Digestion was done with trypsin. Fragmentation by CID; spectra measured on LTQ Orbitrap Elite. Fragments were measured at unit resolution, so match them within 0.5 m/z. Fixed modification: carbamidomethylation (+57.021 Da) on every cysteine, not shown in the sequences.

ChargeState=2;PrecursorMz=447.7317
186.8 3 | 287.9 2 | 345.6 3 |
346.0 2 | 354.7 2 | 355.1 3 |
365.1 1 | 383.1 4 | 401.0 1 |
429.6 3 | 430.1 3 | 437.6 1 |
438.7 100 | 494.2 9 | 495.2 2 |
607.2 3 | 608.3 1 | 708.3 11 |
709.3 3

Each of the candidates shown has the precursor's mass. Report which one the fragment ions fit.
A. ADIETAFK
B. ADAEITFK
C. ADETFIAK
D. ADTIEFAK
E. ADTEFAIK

ADTIEFAK (D). Matched b and y ions stand at 5 for A, 3 for B, 3 for C, 8 for D and 5 for E.

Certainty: secure
Annotation: 365.1 -> y3 | 494.2 -> y4 | 607.2 -> y5 | 708.3 -> y6 | 354.7 -> y6^2 | 186.8 -> b2 | 401.0 -> b4 | 345.6 -> y6-H2O^2 | 383.1 -> b4-H2O | 438.7 -> p-H2O^2 | 495.2 -> y4+i | 608.3 -> y5+i | 709.3 -> y6+i